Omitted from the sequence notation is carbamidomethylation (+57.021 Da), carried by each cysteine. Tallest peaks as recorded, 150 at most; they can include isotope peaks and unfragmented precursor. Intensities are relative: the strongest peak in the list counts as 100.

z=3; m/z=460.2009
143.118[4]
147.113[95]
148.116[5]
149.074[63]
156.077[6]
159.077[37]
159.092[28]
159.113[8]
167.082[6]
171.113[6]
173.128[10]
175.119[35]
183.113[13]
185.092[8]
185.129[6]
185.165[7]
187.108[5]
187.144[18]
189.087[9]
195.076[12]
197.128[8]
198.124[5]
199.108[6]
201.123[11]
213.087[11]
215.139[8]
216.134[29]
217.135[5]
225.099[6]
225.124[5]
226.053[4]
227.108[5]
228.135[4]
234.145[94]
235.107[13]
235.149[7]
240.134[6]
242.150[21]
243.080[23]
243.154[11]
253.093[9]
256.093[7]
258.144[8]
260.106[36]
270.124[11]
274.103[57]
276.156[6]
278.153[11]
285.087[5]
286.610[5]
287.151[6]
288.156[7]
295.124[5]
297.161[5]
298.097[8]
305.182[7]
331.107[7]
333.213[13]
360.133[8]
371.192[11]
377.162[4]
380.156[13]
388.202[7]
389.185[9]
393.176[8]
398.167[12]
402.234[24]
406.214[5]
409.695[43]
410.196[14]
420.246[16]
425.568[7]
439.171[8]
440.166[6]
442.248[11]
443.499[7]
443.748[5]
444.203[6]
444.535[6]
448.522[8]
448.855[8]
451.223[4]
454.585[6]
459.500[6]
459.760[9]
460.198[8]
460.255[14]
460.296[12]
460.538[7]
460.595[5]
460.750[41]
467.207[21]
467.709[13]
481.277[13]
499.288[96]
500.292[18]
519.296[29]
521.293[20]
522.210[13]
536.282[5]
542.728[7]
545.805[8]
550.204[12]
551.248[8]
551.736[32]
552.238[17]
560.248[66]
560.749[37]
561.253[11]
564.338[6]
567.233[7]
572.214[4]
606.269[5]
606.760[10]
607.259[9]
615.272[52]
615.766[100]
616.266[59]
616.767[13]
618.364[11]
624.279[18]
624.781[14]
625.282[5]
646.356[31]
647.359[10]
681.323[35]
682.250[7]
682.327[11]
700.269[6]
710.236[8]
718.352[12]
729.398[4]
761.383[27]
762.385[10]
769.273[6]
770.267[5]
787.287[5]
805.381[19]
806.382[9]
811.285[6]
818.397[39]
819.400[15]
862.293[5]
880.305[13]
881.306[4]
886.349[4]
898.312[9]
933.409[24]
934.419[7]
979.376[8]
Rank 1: MQWDHCTSVSK - 99%
Monoisotopic mass: 1377.5806 Da
Mass error: +0.2 ppm
Backbone bonds with an ion: 10 of 10
Source protein: Serine-protein kinase ATM (ATM, Q13315)
Taxon: Homo sapiens
Peaks accounted for: [(147.113, "y1"), (234.145, "y2"), (333.213, "y3"), (420.246, "y4"), (521.293, "y5"), (681.323, "y6"), (409.695, "y7(2+)"), (933.409, "y8"), (467.207, "y8(2+)"), (560.248, "y9(2+)"), (624.279, "y10(2+)"), (260.106, "b2"), (216.134, "y2-H2O"), (402.234, "y4-H2O"), (551.248, "y9-H2O(2+)"), (551.736, "y9-NH3(2+)"), (615.272, "y10-H2O(2+)"), (615.766, "y10-NH3(2+)"), (243.080, "b2-NH3"), (460.198, "precursor(3+)"), (159.113, "internal-SV-CO"), (187.108, "internal-SV"), (189.087, "internal-TS"), (225.099, "internal-DH-CO"), (253.093, "internal-DH"), (288.156, "internal-TSV"), (298.097, "internal-HC"), (439.171, "internal-WDH"), (567.233, "internal-QWDH"), (159.092, "imm(W)"), (148.116, "y1 iso1"), (217.135, "y2-H2O iso1"), (235.149, "y2 iso1"), (410.196, "y7(2+) iso1"), (467.709, "y8(2+) iso1"), (552.238, "y9-NH3(2+) iso1"), (560.749, "y9(2+) iso1"), (561.253, "y9(2+) iso2"), (616.266, "y10-NH3(2+) iso1"), (616.767, "y10-NH3(2+) iso2"), (624.781, "y10(2+) iso1"), (625.282, "y10(2+) iso2"), (682.327, "y6 iso1"), (934.419, "y8 iso1")]

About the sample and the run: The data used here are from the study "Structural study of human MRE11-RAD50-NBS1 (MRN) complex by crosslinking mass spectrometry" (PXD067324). Species of origin: Homo sapiens. Sample details: material: purified recombinant MRN complex with ATM and DNA; strain: Expi293F (expression host); treatment: BS3 crosslinking with 80 bp dsDNA, ATP and ATM; extract: in-gel trypsin digest. Digested with trypsin. Spectrometer: Orbitrap Exploris 480. Fragment m/z values are singly charged equivalents where a charge could be assigned, and as recorded otherwise.